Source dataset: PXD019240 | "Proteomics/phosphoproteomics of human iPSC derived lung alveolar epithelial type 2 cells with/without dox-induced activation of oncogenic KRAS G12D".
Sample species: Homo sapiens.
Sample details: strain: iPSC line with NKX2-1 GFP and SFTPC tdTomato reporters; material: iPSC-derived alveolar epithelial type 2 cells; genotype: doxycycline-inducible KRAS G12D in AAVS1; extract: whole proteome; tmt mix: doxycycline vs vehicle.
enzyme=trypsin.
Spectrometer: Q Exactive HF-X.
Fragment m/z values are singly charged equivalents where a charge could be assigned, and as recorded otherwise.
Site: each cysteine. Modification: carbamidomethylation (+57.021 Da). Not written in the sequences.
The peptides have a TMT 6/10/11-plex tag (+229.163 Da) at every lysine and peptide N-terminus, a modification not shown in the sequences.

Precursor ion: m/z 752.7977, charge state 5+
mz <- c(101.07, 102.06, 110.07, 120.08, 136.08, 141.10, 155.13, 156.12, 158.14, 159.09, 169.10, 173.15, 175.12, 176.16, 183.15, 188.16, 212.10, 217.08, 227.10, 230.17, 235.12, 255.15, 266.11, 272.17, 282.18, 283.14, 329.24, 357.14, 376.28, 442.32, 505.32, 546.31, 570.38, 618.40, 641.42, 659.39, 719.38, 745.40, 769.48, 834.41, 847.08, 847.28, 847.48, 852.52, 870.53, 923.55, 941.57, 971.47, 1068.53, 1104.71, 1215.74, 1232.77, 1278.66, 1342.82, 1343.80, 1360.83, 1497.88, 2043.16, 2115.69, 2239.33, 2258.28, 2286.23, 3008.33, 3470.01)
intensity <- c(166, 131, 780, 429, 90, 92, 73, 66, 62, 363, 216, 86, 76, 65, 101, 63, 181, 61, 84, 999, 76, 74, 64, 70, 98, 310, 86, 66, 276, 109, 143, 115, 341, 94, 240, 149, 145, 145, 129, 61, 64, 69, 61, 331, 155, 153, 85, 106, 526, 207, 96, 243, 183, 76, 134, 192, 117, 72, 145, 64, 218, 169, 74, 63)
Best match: VIQAQTAFSANPANPAILSEASAPIPHDGNLYPR (90%)
Mods: only the fixed ones
Molecular formula: C165[13C]4H264N45[15N]O51
Calculated monoisotopic mass: 3758.9583 Da
Precursor error: -1.6 ppm
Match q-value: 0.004
Protein: Syntenin-1 (SDCBP, O00560)
Order not shown by the fragments: F8-A23, P24-I25, G29-Y32
Peak labels: y1 = 175.12 | y2 = 272.17 | y6 = 719.38 | y7 = 834.41 | y8 = 971.47 | y9 = 1068.53 | y11 = 1278.66 | b1 = 329.24 | b2 = 442.32 | b3 = 570.38 | b4 = 641.42 | b5 = 769.48 | b6 = 870.53 | b7 = 941.57 | y2-NH3 = 255.15 | b6-H2O = 852.52 | b7-H2O = 923.55 | int(PA-CO) = 141.10 | int(PA) = 169.10 | int(NP) = 212.10 | int(SE) = 217.08 | int(PH) = 235.12 | int(PAI) = 282.18 | int(ANP) = 283.14 | immonium Q = 101.07 | immonium E = 102.06 | immonium H = 110.07 | immonium F = 120.08 | immonium Y = 136.08 | whole tag = 230.17